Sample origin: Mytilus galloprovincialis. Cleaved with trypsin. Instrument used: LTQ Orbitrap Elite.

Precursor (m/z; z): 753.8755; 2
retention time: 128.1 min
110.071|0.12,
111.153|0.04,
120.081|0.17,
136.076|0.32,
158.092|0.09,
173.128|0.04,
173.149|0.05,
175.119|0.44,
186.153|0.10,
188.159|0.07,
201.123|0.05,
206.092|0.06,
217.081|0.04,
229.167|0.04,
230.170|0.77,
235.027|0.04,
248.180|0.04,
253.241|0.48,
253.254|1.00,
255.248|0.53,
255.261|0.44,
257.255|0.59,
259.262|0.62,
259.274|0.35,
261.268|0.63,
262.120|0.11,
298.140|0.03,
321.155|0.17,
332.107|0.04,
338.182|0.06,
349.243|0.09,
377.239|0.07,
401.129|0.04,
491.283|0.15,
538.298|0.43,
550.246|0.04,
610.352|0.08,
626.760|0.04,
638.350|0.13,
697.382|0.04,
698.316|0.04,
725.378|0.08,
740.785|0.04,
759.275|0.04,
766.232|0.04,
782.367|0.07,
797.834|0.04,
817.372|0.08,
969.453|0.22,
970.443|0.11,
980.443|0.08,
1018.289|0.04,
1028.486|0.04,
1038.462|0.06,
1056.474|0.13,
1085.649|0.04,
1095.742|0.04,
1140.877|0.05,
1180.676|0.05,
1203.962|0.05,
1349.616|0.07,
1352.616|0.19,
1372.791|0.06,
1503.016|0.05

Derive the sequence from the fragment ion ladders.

With m/z 753.8755 and charge 2+, the precursor has a neutral mass of 1505.736 Da.

y ions: C-terminus first, starting mass water plus a proton (19.018):
y1 175.119: +156.101 = R
y2 338.182: +163.063 = Y
y4 538.298: +200.116 = a gap (could be L/I + S, or T + V, in either order)
y6 782.367: +244.069 = a gap (could be D + E, or M(+15.99) + P, in either order)
MH+ - last y ion: 724.38 = residues left unassigned

b series | from N-terminus | start H+ (1.007):
b1 377.239: +376.232 = F with the terminal +229.16
b2 491.283: +114.044 = N
b3 638.350: +147.067 = F
b4 725.378: +87.028 = S
b6 969.453: +244.075 = a gap (could be D + E, or M(+15.99) + P, in either order)
b7 1056.474: +87.021 = S
Last b ion to whole peptide (MH+, less water): 432.26 = residues left unassigned

Given the precursor mass, the b ion at 1056.474 and the y ion at 338.182 break bonds that are 113.10 apart: L/I

Together the steps give (tmt)-FNFS[244.075]SLYR, with each open stretch written as its mass. L is written for L/I.

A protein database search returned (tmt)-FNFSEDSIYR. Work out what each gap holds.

ED weighs 244.070, for the gap of 244.075.
The whole peptide comes to 1505.735 Da, against 1505.736 measured.

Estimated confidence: firm, 99%
Annotation: 175.12 [y1] | 338.18 [y2] | 538.30 [y4] | 782.37 [y6] | 377.24 [b1] | 491.28 [b2] | 638.35 [b3] | 725.38 [b4] | 969.45 [b6] | 1056.47 [b7] | 158.09 [y1-17] | 321.16 [y2-17] | 349.24 [a1] | 610.35 [a3] | 697.38 [a4] | 1028.49 [a7] | 332.11 [internal SED] | 120.08 [immonium F] | 136.08 [immonium Y] | 230.17 [whole tag]